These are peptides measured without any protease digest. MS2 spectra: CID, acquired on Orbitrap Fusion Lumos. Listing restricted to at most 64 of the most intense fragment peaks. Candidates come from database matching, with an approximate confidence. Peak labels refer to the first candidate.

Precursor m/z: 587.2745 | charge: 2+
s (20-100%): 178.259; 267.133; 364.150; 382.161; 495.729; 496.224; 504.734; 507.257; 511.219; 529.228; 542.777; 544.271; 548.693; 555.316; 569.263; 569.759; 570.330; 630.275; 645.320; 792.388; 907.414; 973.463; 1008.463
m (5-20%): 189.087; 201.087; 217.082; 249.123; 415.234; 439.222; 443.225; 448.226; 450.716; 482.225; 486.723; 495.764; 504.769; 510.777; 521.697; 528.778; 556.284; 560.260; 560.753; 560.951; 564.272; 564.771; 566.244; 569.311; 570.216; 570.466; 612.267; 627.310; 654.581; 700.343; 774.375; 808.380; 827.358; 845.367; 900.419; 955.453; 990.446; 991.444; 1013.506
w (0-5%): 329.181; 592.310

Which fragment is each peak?
267.133  y2 +TF
382.161  y3 +D
529.228  y4 +F
630.275  y5 +T
845.367  y7 +NT
973.463  y8 +K
201.087  b2 +AE
329.181  b3 +K
443.225  b4 +N
544.271  b5 +T
645.320  b6 +T
792.388  b7 +F
907.414  b8 +D
1008.463  b9 +T
504.734  b9++
249.123  y2-H2O
364.150  y3-H2O
511.219  y4-H2O
612.267  y5-H2O
827.358  y7-H2O
955.453  y8-H2O
627.310  b6-H2O
774.375  b7-H2O
990.446  b9-H2O
991.444  b9-NH3
495.729  b9-H2O++
496.224  b9-NH3++
189.087  internal DT-CO
217.082  internal DT

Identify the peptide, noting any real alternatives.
{"AEKNTTFDTF": "very high, 99%"}